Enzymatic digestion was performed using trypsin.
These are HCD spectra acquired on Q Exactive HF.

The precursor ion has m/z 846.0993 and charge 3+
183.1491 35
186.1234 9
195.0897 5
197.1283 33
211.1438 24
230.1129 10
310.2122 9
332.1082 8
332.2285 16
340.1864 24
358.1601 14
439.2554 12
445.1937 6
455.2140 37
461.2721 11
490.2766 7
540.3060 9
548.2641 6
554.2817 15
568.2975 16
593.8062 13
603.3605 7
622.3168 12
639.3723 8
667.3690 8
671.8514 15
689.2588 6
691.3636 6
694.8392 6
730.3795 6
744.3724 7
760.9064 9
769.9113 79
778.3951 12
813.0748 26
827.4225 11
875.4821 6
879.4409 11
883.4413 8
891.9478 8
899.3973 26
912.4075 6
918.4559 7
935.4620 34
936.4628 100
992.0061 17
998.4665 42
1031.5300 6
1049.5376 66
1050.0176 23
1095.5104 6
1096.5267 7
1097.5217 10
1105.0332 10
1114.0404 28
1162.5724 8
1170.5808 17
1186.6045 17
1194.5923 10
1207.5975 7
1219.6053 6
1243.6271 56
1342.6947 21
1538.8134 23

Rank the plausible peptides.
VPLEDLSEDPVVGHLGTSTEEGKK (0.99)

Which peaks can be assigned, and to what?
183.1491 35 PL-CO internal
186.1234 9 GK internal
195.0897 5 ?
197.1283 33 b2
211.1438 24 PL internal
230.1129 10 ?
310.2122 9 b3
332.1082 8 SED internal
332.2285 16 y3
340.1864 24 PLE internal
358.1601 14 LED internal
439.2554 12 b4
445.1937 6 EDLS internal
455.2140 37 PLED internal
461.2721 11 y4
490.2766 7 PVVGH internal
540.3060 9 ?
548.2641 6 ?
554.2817 15 b5
568.2975 16 PLEDL internal
593.8062 13 y11 2+
603.3605 7 PVVGHL internal
622.3168 12 y12 2+
639.3723 8 a6
667.3690 8 b6
671.8514 15 y13 2+
689.2588 6 ?
691.3636 6 y6
694.8392 6 ?
730.3795 6 ?
744.3724 7 b14 2+
760.9064 9 y15-H2O 2+
769.9113 79 y15 2+
778.3951 12 y7
813.0748 26 y23 3+
827.4225 11 y16 2+
875.4821 6 ?
879.4409 11 y8
883.4413 8 b8
891.9478 8 y17 2+
899.3973 26 ?
912.4075 6 ?
918.4559 7 y9-H2O
935.4620 34 y18 2+
936.4628 100 y9
992.0061 17 y19 2+
998.4665 42 b9
1031.5300 6 y10-H2O
1049.5376 66 y10
1050.0176 23 ?
1095.5104 6 b10
1096.5267 7 ?
1097.5217 10 ?
1105.0332 10 y21-H2O 2+
1114.0404 28 y21 2+
1162.5724 8 ?
1170.5808 17 y22 2+
1186.6045 17 y11
1194.5923 10 b11
1207.5975 7 ?
1219.6053 6 ?
1243.6271 56 y12
1342.6947 21 y13
1538.8134 23 y15